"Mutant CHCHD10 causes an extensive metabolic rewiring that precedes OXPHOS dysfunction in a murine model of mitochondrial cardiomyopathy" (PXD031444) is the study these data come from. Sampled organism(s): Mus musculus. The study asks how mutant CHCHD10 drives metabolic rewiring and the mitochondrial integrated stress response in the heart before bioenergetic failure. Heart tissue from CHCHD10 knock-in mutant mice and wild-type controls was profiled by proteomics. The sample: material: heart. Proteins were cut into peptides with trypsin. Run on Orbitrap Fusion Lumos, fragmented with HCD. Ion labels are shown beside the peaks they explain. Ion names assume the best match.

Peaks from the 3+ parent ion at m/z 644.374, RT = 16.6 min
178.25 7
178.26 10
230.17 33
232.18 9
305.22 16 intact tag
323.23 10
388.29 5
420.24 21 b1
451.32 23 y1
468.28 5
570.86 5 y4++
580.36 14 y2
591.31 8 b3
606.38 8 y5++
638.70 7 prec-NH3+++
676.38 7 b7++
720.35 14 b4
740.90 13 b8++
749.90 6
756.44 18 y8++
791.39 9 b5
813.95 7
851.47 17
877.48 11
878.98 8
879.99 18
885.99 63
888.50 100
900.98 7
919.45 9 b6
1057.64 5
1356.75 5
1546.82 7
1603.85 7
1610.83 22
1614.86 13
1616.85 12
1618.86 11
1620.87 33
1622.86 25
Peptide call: [+304.2071]-N[+0.9840]GNEAQK[+304.2071]EK[+304.2071] [near certain, 99%]
Modified residues: a TMTpro tag on the N-terminus, deamidation on N1, a TMTpro tag on K7 and a TMTpro tag on K9
Explained intensity: 28%
Cleavages seen: 7 of 8
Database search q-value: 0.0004
Protein's organism: Mus musculus